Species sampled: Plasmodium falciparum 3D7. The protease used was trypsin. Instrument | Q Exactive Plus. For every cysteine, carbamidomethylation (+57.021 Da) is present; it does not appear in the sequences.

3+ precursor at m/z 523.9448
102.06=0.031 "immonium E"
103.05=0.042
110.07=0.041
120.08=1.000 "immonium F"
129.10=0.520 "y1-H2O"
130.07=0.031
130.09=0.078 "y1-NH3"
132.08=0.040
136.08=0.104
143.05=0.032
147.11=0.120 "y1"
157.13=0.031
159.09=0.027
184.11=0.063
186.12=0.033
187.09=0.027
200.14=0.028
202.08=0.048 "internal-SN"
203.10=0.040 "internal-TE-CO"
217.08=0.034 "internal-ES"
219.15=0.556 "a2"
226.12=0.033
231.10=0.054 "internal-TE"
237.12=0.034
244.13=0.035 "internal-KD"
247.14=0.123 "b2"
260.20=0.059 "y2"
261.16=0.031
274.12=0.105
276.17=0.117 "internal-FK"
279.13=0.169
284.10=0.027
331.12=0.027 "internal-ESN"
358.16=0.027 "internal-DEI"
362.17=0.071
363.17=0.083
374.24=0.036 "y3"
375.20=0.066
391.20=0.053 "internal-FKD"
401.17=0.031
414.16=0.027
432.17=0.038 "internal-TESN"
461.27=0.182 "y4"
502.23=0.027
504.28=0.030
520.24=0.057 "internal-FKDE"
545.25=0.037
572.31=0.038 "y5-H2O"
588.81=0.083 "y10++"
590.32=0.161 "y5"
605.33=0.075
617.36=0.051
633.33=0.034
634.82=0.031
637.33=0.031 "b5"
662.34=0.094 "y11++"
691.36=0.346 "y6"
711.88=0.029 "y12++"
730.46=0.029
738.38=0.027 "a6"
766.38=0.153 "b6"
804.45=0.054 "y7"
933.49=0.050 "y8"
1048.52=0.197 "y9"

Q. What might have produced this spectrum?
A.
#1 FVFKDEITESNIK | confident

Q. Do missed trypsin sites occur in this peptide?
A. Cleavage was missed after K4, for a total of 1.

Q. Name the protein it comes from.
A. Thioredoxin-like mero protein (PF3D7_1104400, Q8IIV8), residues 130 to 142.